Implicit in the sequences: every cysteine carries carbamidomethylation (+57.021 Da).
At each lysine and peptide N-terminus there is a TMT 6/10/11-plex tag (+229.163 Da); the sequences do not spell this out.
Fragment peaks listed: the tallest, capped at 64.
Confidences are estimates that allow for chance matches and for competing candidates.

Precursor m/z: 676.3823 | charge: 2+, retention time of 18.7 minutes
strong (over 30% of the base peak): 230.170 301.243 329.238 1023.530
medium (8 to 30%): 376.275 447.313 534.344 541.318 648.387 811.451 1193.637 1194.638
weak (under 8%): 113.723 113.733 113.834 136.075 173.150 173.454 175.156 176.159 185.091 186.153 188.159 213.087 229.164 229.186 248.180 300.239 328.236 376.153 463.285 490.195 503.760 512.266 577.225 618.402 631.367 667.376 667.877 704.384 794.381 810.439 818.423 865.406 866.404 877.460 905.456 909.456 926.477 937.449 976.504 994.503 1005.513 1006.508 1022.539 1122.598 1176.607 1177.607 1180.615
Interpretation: VPDYNSAK
Conf.: almost certain
Chemical formula: C55[13C]8H100N12[15N]2O18; Matched intensity: 81%; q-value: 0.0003
What each peak is: 376.275 is y1 | 447.313 is y2 | 534.344 is y3 | 648.387 is y4 | 811.451 is y5 | 926.477 is y6 | 1023.530 is y7 | 512.266 is y7 2+ | 329.238 is b1 | 541.318 is b3 | 704.384 is b4 | 818.423 is b5 | 905.456 is b6 | 909.456 is y6-NH3 | 1005.513 is y7-H2O | 1006.508 is y7-NH3 | 503.760 is y7-NH3 2+ | 301.243 is a1 | 877.460 is a6 | 667.376 is precursor-H2O 2+ | 667.877 is precursor-NH3 2+ | 185.091 is internal-PD-CO | 213.087 is internal-PD | 376.153 is internal-PDY | 490.195 is internal-PDYN | 577.225 is internal-PDYNS | 136.075 is imm Y | 230.170 is whole tag

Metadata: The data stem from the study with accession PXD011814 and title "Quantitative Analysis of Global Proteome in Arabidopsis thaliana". The sample analysed here came from Arabidopsis thaliana. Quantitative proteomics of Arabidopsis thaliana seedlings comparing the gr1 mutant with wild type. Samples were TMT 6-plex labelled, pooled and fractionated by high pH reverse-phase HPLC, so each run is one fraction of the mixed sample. Recorded for this sample: material: seedling. Cleaved with trypsin. Tandem mass spectra were obtained on Q Exactive by means of HCD fragmentation.